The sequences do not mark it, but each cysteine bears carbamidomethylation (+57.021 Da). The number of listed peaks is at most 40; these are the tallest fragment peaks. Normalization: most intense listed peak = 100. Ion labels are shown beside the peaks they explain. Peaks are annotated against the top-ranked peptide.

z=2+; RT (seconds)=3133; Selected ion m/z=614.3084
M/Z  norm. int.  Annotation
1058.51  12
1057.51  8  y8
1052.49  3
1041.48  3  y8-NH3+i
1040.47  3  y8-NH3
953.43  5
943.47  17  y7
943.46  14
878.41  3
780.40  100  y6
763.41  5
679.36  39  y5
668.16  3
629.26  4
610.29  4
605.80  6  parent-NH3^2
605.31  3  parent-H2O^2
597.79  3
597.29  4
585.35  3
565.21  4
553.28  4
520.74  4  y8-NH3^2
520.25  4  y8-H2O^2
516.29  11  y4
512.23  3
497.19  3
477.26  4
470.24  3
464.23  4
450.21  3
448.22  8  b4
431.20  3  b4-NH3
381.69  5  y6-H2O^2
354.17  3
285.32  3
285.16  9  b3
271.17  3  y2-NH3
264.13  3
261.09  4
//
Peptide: GLNYTYNNLR (high, 99%)
PTMs: none | Molecular formula: C54H82N16O17 | Precursor error: -1.7 ppm | Bonds covered: 5 of 9 | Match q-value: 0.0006 | Neutral mass: 1226.602 Da | Order not fixed by the main ion series: G1-L2, N7-R10

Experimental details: Origin (species): Flavobacterium johnsoniae. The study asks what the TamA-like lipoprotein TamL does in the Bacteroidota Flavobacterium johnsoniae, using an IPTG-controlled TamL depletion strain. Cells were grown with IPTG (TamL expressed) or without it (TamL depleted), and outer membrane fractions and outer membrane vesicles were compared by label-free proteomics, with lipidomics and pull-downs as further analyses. Conditions of this sample: medium: CYE medium. Digestion enzyme: trypsin. The experiment used timsTOF Pro as its mass spectrometer.